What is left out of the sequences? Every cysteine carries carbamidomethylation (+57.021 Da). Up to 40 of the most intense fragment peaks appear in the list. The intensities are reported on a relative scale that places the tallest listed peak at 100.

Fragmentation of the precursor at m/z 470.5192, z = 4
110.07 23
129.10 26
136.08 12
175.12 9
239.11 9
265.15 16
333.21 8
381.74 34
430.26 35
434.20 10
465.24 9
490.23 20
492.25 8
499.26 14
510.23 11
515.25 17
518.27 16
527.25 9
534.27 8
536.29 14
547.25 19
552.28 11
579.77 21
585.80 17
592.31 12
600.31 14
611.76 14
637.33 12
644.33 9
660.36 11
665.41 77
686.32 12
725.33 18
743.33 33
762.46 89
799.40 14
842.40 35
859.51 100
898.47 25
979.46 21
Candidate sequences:
  GDIIHTPSAKPPPARPPK: 90%
PTMs: none
Chemical formula: C85H139N25O23
Theoretical neutral mass: 1878.0476 Da
Bond coverage: 5 of 17
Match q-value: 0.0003
Protein match: Probable methylthioribulose-1-phosphate dehydratase (PPAR00522_LOCUS7023, A0A7S0YHE9)
Protein positions: 64-81
Order not fixed by the main ion series: G1-H5, P7-K10, P13-K18
Annotated peaks: 110.07 = imm(H) | 129.10 = y1-H2O | 239.11 = int(HT) | 333.21 = y6^2 | 381.74 = y7^2 | 430.26 = y8^2 | 518.27 = b5-H2O | 536.29 = b5 | 637.33 = b6 | 665.41 = y6 | 762.46 = y7 | 859.51 = y8

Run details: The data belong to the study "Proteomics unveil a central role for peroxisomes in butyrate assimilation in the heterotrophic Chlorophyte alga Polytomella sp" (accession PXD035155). In terms of species, the sample is from Polytomella sp. SAG 198.80. The sample: strain: SAG 198.80; material: cells; medium: HBP medium with butyrate (1 gC/L); time: exponential growth phase. Digestion protease: trypsin. Instrument used: Q Exactive HF.